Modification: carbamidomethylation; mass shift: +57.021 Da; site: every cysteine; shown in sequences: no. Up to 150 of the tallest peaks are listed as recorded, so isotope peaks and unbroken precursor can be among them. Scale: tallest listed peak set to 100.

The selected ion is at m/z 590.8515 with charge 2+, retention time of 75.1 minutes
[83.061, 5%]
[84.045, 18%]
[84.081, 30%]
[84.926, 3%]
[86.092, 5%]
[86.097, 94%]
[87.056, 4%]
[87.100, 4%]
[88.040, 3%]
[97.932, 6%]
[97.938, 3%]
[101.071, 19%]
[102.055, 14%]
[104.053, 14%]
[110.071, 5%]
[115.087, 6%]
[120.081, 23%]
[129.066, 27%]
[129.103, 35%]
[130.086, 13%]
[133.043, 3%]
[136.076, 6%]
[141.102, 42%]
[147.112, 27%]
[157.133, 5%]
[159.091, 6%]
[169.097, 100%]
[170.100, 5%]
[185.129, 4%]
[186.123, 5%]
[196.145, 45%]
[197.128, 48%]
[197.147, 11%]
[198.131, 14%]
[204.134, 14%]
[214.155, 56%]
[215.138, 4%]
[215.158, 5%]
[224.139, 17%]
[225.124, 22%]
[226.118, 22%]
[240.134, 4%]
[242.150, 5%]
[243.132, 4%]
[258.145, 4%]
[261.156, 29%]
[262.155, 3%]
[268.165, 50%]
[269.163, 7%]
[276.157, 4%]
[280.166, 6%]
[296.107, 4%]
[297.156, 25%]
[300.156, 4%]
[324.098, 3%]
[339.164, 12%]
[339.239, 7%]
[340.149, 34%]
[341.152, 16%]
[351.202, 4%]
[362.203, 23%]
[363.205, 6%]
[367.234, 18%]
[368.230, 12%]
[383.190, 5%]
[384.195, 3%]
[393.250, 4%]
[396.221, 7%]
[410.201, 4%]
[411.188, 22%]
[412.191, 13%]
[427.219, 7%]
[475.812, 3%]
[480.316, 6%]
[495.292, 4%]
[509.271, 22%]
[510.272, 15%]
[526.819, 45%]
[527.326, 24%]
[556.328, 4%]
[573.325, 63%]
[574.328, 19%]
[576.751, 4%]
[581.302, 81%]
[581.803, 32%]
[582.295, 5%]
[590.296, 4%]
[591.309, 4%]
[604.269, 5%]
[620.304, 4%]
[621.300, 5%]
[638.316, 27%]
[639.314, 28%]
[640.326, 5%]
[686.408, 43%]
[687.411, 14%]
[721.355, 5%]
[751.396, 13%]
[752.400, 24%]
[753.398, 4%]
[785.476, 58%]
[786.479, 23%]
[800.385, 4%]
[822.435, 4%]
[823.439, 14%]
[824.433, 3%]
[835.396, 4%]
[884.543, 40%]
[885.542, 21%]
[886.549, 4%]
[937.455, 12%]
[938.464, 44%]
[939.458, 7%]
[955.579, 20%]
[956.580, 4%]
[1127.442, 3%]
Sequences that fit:
1. GAPAVVLPTVEK: 99%
Chemical formula: C54H93N13O16
Monoisotopic mass: 1179.6863 Da
Precursor error: +1.8 ppm
Bonds covered: 8 of 11
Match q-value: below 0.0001
From protein: Cytochrome b-c1 complex subunit Rieske, mitochondrial (NEMVEDRAFT_v1g212662, A7SI73)
Taxon: Nematostella vectensis
Measured neutral mass: 1179.688 Da
What each peak is:
y1 147.112
y2 276.157
y5 573.325
y6 686.408
y7 785.476
y8 884.543
y9 955.579
y10++ 526.819
b2 129.066
b3 226.118
b4 297.156
b5 396.221
b6 495.292
y1-H2O 129.103
y1-NH3 130.086
y2-H2O 258.145
a2 101.071
a4 269.163
a5 368.230
internal APA 240.134
internal PAV 268.165
internal PAVV 367.234
internal PTVE 427.219
internal PAVVL 480.316
imm. E-H2O 84.045
imm. K-NH3 84.081
imm. L/I 86.097
imm. E 102.055
imm. L/I isotope 87.100
y5 isotope 574.328
y6 isotope 687.411
y7 isotope 786.479
y8 isotope 885.542
y8 2nd isotope 886.549
y9 isotope 956.580
Probable second peptide in the scan: QIDAIEFTGGK (2+, m/z 589.81): y2 204.134, b2 242.150, y3 261.156, y4 362.203, y5 509.271, y6 638.316, y7 751.396, y8 822.435, y9 937.455

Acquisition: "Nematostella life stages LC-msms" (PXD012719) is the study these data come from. Material from Nematostella vectensis was analysed. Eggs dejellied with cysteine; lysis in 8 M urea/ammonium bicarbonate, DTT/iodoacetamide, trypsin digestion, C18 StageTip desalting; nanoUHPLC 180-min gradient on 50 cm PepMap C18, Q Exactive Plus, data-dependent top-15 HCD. Cleaved with trypsin. The technique used to fragment the peptides was HCD.